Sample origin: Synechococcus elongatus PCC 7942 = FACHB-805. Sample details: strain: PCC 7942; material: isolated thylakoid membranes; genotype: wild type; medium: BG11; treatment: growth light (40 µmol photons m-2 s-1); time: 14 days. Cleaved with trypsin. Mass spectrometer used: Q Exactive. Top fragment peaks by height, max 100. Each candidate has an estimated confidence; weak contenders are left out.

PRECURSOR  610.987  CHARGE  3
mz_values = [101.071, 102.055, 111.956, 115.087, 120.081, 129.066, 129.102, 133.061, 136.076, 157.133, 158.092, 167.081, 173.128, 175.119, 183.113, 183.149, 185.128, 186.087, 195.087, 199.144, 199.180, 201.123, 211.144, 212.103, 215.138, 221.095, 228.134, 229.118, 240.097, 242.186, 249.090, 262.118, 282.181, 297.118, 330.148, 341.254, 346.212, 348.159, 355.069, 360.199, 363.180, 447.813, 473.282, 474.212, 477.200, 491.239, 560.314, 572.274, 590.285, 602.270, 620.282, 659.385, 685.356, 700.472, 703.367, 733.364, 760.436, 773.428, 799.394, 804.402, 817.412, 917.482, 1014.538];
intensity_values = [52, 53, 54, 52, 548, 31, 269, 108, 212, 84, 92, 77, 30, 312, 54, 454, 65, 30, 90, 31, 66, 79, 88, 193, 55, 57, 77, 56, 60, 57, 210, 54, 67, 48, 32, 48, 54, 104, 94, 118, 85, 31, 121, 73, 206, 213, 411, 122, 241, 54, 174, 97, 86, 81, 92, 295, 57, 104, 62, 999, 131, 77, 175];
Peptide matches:
1) M[Oxidation]TVELINPIAIEQGMR, 0.99
Modifications: oxidation on M1
Chemical formula: C78H135N21O25S2
Calculated mass: 1829.9379 Da
Matched intensity: 64%
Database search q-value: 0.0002
From protein: Elongation factor Tu (tuf, P33171)
Species: Synechococcus elongatus
Observed mass: 1829.939 Da
Stretches of unproven order: M1-T2, G14-M15
Labelled peaks:
804.402 → y(7)+
183.149 → internal PI-CO
175.119 → y(1)+
733.364 → y(6)+
590.285 → b(5)+
491.239 → y(4)+
249.090 → b(2)+
477.200 → b(4)+
212.103 → internal NP
1014.538 → y(9)+
620.282 → y(5)+
817.412 → b(7)+
572.274 → b(5)-H2O+
348.159 → b(3)+
703.367 → b(6)+
158.092 → y(1)-NH3+
211.144 → internal PI
685.356 → b(6)-H2O+
363.180 → y(3)+
157.133 → internal IA-CO
201.123 → internal TV
228.134 → internal IN
917.482 → y(8)+
474.212 → y(4)-NH3+
282.181 → internal PIA
185.128 → internal IA
799.394 → b(7)-H2O+
221.095 → a(2)+
229.118 → internal VE
183.113 → internal TV-H2O
602.270 → y(5)-H2O+
102.055 → immonium E
101.071 → immonium Q
330.148 → b(3)-H2O+
186.087 → internal QG
173.128 → internal TV-CO
Another precursor seems to contribute: LKVVFLPNFNVSLGQR (3+, m/z 611.03): b(2)+ 242.186, b(3)+ 341.254, y(3)+ 360.199, y(4)+ 473.282, y(5)+ 560.314, y(6)+ 659.385, b(6)+ 700.472, y(7)+ 773.428